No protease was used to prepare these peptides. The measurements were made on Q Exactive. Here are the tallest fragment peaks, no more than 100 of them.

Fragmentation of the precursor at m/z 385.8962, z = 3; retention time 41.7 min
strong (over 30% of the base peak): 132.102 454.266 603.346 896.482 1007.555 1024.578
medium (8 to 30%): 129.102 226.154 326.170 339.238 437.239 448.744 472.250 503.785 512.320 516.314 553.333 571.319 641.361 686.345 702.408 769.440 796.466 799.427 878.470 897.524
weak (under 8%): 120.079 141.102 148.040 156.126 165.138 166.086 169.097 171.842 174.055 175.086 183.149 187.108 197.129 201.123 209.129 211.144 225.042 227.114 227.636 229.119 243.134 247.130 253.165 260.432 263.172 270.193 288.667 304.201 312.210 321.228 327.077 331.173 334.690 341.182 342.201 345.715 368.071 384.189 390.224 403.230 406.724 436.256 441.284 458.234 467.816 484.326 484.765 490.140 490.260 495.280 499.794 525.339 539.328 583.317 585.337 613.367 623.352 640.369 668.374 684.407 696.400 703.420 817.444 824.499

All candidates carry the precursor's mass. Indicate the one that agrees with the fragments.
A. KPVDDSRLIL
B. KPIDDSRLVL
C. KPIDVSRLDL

Result: C, KPIDVSRLDL. b and y ions with a match: 3 for A, 9 for B and 14 for C.

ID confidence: 99%
Fragment annotation: y1 (132.102) | VS-18 internal (169.097) | PI-28 internal (183.149) | VS internal (187.108) | b2-17 (209.129) | PI internal (211.144) | b2 (226.154) | b4^2 (227.636) | y2-18 (229.119) | y2 (247.130) | RL internal (270.193) | b3-18 (321.228) | PID internal (326.170) | b3 (339.238) | y3-18 (342.201) | b7-17^2 (390.224) | b4-18 (436.256) | b4-17 (437.239) | b4 (454.266) | DVSR internal (458.234) | SRLD internal (472.250) | b9-18^2 (503.785) | y4 (516.314) | a5 (525.339) | b5 (553.333) | y5-18 (585.337) | y5 (603.346) | b6 (640.369) | PIDVSR internal (668.374) | y6-18 (684.407) | y6 (702.408) | b7 (796.466) | y7-18 (799.427) | y7 (817.444) | b9-17 (1007.555) | b9 (1024.578)